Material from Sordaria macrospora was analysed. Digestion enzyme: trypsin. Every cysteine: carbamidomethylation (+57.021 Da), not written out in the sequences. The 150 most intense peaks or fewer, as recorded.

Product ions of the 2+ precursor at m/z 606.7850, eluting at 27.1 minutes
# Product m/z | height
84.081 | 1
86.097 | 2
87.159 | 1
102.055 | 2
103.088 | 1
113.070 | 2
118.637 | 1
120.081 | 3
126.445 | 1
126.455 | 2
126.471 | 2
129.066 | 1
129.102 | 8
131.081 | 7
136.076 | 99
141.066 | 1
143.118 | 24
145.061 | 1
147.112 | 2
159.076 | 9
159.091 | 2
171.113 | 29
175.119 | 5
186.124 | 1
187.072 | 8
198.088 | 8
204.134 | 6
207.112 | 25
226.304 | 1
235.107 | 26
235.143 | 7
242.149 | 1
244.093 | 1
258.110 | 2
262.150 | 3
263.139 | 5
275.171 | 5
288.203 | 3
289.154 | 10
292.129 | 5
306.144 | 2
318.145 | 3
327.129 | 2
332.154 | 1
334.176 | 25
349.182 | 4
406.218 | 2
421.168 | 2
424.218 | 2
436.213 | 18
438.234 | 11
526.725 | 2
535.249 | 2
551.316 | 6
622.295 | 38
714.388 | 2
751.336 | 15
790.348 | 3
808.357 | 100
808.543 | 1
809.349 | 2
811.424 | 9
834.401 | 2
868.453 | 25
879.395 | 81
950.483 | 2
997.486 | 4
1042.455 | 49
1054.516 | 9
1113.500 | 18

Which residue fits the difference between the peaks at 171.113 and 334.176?
Gap: 163.063 | Match: tyrosine (Y) | Residue mass: 163.063

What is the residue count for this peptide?
It has 11 residues.

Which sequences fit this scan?
* VAYAGEWSSSR | 99%

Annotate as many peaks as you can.
175.119 (y1), 262.150 (y2), 349.182 (y3), 436.213 (y4), 622.295 (y5), 751.336 (y6), 808.357 (y7), 879.395 (y8), 1042.455 (y9), 1113.500 (y10), 171.113 (b2), 334.176 (b3), 332.154 (y3-NH3), 790.348 (y7-H2O), 143.118 (a2), 129.066 (int. AG), 187.072 (int. GE), 207.112 (int. AY-CO), 235.107 (int. AY), 258.110 (int. AGE), 292.129 (int. YAG), 306.144 (int. AYA), 421.168 (int. YAGE), 102.055 (immonium E), 136.076 (immonium Y), 159.091 (immonium W)
Likely also present: ASGEGPYLYAGK [z=2] - 147.112 (y1), 159.076 (b2), 204.134 (y2), 275.171 (y3), 438.234 (y4), 551.316 (y5), 868.453 (y8), 1054.516 (y10)